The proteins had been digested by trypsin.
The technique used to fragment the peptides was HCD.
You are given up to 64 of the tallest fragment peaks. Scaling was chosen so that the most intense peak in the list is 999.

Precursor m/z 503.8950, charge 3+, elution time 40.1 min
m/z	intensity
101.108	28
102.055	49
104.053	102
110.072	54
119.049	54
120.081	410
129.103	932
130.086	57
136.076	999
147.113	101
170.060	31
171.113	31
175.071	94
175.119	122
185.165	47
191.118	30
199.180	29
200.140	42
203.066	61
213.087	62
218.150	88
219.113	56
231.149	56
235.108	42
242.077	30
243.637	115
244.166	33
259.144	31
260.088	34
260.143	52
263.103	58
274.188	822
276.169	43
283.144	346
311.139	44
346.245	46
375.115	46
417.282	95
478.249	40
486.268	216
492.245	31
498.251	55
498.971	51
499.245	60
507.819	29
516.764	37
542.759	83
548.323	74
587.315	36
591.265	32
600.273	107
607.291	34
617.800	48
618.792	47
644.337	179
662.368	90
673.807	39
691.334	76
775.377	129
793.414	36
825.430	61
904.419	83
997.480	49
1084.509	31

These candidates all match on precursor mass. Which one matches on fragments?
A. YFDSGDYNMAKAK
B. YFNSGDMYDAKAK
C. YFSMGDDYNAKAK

A fits best.

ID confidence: 99%
Fragment ions:
147.11: y1 +K
218.15: y2 +A
346.25: y3 +K
417.28: y4 +A
548.32: y5 +M
662.37: y6 +N
825.43: y7 +Y
997.48: y9 +GD
499.25: y9++
1084.51: y10 +S
542.76: y10++
600.27: y11++ +D
673.81: y12++ +F
311.14: b2 +YF
129.10: y1-H2O
130.09: y1-NH3
200.14: y2-H2O
591.27: y11-H2O++
283.14: a2
175.07: int(DS-CO)
203.07: int(DS)
235.11: int(FD-CO)
242.08: int(DSG-H2O)
260.09: int(DSG)
263.10: int(FD)
375.12: int(DSGD)
101.11: imm. K
104.05: imm. M
120.08: imm. F
136.08: imm. Y